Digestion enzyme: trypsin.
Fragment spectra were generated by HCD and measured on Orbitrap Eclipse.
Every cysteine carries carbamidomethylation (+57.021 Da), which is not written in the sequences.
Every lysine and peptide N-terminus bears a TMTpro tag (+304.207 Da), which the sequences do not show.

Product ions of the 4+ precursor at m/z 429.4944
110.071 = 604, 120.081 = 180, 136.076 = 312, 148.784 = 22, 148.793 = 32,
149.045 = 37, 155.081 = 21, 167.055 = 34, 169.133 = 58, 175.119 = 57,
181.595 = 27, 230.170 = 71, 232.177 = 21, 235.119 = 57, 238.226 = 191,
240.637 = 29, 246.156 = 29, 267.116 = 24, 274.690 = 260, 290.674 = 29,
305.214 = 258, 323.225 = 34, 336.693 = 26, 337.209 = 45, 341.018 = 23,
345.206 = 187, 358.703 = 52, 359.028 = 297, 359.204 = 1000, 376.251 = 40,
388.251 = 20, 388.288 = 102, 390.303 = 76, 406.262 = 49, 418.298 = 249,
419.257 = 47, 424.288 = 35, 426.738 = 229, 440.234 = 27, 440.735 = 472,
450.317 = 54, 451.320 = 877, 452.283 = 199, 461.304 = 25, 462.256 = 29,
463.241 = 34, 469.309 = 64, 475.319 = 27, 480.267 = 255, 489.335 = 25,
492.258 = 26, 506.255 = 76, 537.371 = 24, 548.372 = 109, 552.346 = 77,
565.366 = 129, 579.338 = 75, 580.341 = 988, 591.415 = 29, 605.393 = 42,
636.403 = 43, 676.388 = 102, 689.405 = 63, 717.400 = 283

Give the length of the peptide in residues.
9 amino acid residues.

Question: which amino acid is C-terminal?
That is lysine (K).

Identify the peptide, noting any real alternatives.
* FQHYMVGPK 99%

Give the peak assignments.
H immonium 110.071
F immonium 120.081
Y immonium 136.076
internal GP 155.081
y2^2 274.690
intact tag 305.214
b3^2 359.204
a1 424.288
b4^2 440.735
y1 451.320
b1 452.283
b5^2 506.255
y2 548.372
a2 552.346
b2 580.341
y3 605.393
a3 689.405
b3 717.400

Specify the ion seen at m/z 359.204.
m/z 359.204, ion b3^2, the first 3 residues (FQH), charge 2+.

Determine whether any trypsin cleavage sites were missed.
None.